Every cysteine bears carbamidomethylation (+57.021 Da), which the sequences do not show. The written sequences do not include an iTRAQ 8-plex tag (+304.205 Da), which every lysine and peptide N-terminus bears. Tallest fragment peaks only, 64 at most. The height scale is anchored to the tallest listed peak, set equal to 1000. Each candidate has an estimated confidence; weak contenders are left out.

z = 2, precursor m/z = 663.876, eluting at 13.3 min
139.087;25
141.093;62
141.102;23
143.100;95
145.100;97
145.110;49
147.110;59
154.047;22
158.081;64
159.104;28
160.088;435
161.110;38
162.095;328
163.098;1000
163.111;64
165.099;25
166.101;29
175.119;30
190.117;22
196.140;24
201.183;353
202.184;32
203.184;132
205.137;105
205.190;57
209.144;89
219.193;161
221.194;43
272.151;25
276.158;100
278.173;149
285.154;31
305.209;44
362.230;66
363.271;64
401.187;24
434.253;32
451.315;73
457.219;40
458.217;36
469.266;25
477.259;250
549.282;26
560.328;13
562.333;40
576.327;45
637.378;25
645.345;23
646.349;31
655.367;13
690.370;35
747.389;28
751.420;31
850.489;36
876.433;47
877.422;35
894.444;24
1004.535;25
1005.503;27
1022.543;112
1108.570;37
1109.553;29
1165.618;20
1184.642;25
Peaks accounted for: 305.209 = intact tag; 362.230 = b1; 451.315 = y1; 477.259 = b2; 576.327 = b3; 637.378 = y3; 655.367 = p-NH3^2; 690.370 = b4; 747.389 = b5; 751.420 = y4; 850.489 = y5; 876.433 = b6
What it could be:
#1 GDVNGEK	90%
Chemical formula: C42[13C]14H95N15[15N]2O19; Calculated mass: 1325.7401 Da; Intensity explained: 13%; Bonds covered: 6 of 6; Neutral mass: 1325.737 Da

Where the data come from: The specimen is from Homo sapiens. Sample details: material: uterosacral ligament connective tissue. Digested with trypsin. These spectra were measured on Q Exactive.